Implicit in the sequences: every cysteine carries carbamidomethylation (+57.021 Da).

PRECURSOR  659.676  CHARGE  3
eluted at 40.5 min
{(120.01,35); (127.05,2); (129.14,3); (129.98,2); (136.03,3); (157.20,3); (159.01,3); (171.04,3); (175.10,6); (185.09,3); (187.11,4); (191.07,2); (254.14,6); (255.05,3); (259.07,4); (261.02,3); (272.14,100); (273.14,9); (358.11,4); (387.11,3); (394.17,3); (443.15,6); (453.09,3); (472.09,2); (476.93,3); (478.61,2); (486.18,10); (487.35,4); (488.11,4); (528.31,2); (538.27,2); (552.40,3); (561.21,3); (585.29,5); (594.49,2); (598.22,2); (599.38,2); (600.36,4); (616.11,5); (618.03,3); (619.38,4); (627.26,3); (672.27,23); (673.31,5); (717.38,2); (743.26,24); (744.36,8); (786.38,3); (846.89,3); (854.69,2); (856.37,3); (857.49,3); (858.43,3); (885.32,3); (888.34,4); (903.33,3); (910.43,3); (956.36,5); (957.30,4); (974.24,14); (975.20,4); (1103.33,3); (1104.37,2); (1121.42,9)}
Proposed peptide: SGNPIM(ox)STVAFLASVVDPR (99%)
Mods: oxidation on M6
Formula: C86H141N23O28S
Calculated monoisotopic mass: 1976.0037 Da
Bonds covered: 12 of 18
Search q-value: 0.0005
From protein: Brahma associated protein 155 kDa (mor, Q9VF03)
Protein positions: 723-741
Organism: Drosophila melanogaster
Neutral mass: 1976.006 Da
Peak labels:
120.01 → imm(F)
127.05 → b2-18
175.10 → y1
259.07 → b3
272.14 → y2
387.11 → y3
486.18 → y4
487.35 → y4 isotope
585.29 → y5
598.22 → b6-18
616.11 → b6
672.27 → y6
673.31 → y6 isotope
743.26 → y7
744.36 → y7 isotope
856.37 → y8
903.33 → b9
974.24 → b10
975.20 → b10 isotope
1121.42 → b11

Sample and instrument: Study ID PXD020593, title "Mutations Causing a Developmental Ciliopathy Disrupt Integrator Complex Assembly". Organisms in this study: Drosophila melanogaster and Homo sapiens. Conditions of this sample: strain: S2. The digest was prepared with trypsin. Instrument: Orbitrap Fusion. Fragment tolerance: 0.5 m/z.